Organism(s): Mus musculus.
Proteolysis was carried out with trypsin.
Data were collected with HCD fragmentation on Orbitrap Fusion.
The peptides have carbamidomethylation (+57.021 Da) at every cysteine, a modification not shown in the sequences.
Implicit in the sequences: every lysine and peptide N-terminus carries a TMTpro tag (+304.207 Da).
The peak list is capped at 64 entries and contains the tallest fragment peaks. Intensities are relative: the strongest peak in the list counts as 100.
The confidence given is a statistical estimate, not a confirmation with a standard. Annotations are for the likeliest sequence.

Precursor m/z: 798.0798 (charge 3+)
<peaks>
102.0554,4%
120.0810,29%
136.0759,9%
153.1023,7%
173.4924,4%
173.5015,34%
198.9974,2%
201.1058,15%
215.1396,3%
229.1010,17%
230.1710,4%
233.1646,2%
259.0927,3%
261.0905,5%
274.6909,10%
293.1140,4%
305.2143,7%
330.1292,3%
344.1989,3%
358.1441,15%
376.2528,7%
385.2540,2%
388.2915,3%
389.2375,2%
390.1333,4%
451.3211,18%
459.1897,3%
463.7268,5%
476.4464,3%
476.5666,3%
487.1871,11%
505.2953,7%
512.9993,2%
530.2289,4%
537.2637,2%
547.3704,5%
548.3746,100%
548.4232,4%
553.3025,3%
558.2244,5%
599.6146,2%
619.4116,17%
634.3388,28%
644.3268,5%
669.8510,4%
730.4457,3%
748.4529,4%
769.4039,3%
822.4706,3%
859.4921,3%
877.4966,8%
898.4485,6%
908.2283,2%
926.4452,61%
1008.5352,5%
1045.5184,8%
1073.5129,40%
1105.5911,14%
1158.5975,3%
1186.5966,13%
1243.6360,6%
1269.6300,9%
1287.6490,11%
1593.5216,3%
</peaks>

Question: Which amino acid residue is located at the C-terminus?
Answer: Residue: lysine (K).

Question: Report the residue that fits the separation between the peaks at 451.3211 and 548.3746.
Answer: It works out to 97.0535, which fits proline (P) (residue mass 97.0528).

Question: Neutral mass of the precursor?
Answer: The m/z less the proton mass (1.00728), all multiplied by 3, is 2391.218 Da.

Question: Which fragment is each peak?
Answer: [(451.32, "y1"), (548.37, "y2"), (274.69, "y2++"), (619.41, "y3"), (748.45, "y4"), (877.50, "y5"), (1008.54, "y6"), (1105.59, "y7"), (553.30, "y7++"), (376.25, "b1"), (505.30, "b2"), (634.34, "b3"), (926.45, "b5"), (1073.51, "b6"), (1186.60, "b7"), (1287.65, "b8"), (730.45, "y4-H2O"), (859.49, "y5-H2O"), (1269.63, "b8-H2O"), (898.45, "a5"), (1045.52, "a6"), (1158.60, "a7"), (201.11, "int(PM-CO)"), (215.14, "int(LT)"), (229.10, "int(PM)"), (259.09, "int(EE)"), (261.09, "int(ME)"), (293.11, "int(EY)"), (330.13, "int(EEA)"), (358.14, "int(PME)"), (390.13, "int(MEE)"), (459.19, "int(TPME)"), (487.19, "int(PMEE)"), (558.22, "int(PMEEA)"), (102.06, "imm E"), (120.08, "imm F"), (136.08, "imm Y"), (305.21, "cleaved tag")]

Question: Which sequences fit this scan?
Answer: AEEYEFLTPMEEAPK (0.99)

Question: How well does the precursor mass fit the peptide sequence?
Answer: Calc. m/z 798.0794, error +0.4 ppm.

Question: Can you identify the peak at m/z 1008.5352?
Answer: mz=1008.5352; ion=y6; description=the last 6 residues (MEEAPK), charge 1+